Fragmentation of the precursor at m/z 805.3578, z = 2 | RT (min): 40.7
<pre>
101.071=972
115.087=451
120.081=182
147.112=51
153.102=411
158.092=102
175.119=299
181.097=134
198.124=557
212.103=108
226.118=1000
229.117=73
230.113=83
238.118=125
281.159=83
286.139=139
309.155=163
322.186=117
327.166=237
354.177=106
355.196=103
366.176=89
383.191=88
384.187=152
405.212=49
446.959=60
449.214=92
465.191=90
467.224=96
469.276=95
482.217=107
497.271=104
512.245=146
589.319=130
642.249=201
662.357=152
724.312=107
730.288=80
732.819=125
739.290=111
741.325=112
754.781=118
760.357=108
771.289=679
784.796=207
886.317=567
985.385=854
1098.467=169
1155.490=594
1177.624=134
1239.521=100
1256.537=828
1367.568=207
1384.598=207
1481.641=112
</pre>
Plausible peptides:
#1 [Carbamidomethyl]-APQTGIVDEC[Carbamidomethyl]C[Carbamidomethyl]FR - 0.80
Observed mass: 1608.701 Da
Fragment assignments: 101.07 is a1 | 120.08 is imm(F) | 158.09 is y1-NH3 | 175.12 is y1 | 198.12 is a2 | 212.10 is internal-QT-H2O | 226.12 is b2 | 230.11 is internal-QT | 309.16 is internal-PQT-H2O | 322.19 is y2 | 327.17 is internal-PQT | 354.18 is b3 | 384.19 is internal-PQTG | 465.19 is y3-NH3 | 482.22 is y3 | 497.27 is internal-PQTGI | 512.25 is b5 | 642.25 is y4 | 732.82 is y12-NH3^2 | 741.33 is y12^2 | 771.29 is y5 | 886.32 is y6 | 985.39 is y7 | 1098.47 is y8 | 1155.49 is y9 | 1239.52 is y10-NH3 | 1256.54 is y10 | 1367.57 is y11-NH3 | 1384.60 is y11 | 1481.64 is y12

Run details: The sample was obtained from Mus musculus. Recorded for this sample: strain: CD1; material: plasma; extract: heparin-bound fraction; health: normal pancreas. Enzyme used for proteolysis: trypsin. Instrument | Q Exactive.